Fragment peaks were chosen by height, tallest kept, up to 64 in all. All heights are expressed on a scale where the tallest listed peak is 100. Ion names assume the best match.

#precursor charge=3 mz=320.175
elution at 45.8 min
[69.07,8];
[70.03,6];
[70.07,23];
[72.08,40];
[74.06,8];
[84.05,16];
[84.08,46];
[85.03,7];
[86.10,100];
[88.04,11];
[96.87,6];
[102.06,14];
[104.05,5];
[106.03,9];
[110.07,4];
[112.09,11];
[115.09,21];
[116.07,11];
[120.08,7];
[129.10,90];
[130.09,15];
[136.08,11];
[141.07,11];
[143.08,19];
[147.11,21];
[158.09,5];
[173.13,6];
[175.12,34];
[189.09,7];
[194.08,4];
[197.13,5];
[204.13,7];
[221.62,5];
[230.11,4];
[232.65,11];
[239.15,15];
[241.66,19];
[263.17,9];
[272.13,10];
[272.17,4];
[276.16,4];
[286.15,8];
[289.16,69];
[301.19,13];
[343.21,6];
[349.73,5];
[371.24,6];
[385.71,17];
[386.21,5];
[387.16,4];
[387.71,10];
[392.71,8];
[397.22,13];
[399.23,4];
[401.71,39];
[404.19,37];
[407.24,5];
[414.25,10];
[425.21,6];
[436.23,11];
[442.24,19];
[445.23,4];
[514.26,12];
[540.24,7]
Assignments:
| m/z | ion |
|---|---|
| 175.12 | y1 |
| 289.16 | y2 |
| 404.19 | y3 |
| 401.71 | y6²⁺ |
| 442.24 | b3 |
| 221.62 | b3²⁺ |
| 158.09 | y1-NH3 |
| 272.13 | y2-NH3 |
| 387.16 | y3-NH3 |
| 194.08 | y3-NH3²⁺ |
| 425.21 | b3-NH3 |
| 129.10 | a1 |
| 414.25 | a3 |
| 286.15 | internal-RE |
| 399.23 | internal-REI |
| 514.26 | internal-REID |
| 72.08 | immonium V |
| 84.05 | immonium E-H2O |
| 86.10 | immonium L/I |
| 88.04 | immonium D |
| 102.06 | immonium E |
| 112.09 | immonium R-NH3 |
Putative IDs: {"(cam)-VREIDNR": "more likely than not", "VRE(cam)IDNR": "less likely"}
The doubt is over which residue is modified.
Precursor neutral mass: 957.503 Da

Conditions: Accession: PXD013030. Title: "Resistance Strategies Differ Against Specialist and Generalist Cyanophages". Sample details: organism: Synechococcus; treatment: cyanophage infection. The digest was prepared with trypsin. Fragmentation by HCD; spectra measured on Q Exactive.